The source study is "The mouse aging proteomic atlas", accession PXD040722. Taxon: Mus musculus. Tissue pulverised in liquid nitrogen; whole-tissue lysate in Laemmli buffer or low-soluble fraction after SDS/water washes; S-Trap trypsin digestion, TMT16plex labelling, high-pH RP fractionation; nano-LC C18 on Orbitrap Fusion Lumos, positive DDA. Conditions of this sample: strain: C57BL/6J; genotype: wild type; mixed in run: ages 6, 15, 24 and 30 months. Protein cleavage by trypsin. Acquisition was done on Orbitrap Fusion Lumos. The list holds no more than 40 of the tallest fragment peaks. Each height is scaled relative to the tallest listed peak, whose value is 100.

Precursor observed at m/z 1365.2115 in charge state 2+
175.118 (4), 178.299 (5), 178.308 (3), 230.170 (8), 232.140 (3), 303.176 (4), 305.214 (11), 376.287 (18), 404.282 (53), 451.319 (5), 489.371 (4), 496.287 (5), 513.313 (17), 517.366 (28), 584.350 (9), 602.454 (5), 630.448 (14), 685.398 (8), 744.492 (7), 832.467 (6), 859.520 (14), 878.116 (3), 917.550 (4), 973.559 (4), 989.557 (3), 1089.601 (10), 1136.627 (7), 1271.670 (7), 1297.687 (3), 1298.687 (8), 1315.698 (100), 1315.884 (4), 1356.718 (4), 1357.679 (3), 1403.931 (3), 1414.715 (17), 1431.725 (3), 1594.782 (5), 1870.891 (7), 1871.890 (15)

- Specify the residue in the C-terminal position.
  R (arginine).

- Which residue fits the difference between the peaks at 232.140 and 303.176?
  For a gap of 71.036, the match is alanine (A), with residue mass 71.037.

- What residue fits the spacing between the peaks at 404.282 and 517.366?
  The gap is 113.084, which matches leucine or isoleucine (L/I), residue mass 113.084.

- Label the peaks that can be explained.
  175.118 y1, 232.140 y2, 303.176 y3, 305.214 whole tag, 376.287 a1, 404.282 b1, 489.371 a2, 496.287 y5-NH3, 513.313 y5, 517.366 b2, 584.350 y6, 602.454 a3, 630.448 b3, 685.398 y7, 744.492 b4, 832.467 y8, 859.520 b5, 973.559 b7, 1089.601 y11, 1136.627 b8, 1297.687 y13-H2O, 1315.698 y13, 1414.715 b10, 1870.891 y18

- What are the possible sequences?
  [TMTpro]-VLLNDGGYYDPETGVFTAPLAGR
Posterior probability: 99%
Competing matches: nothing close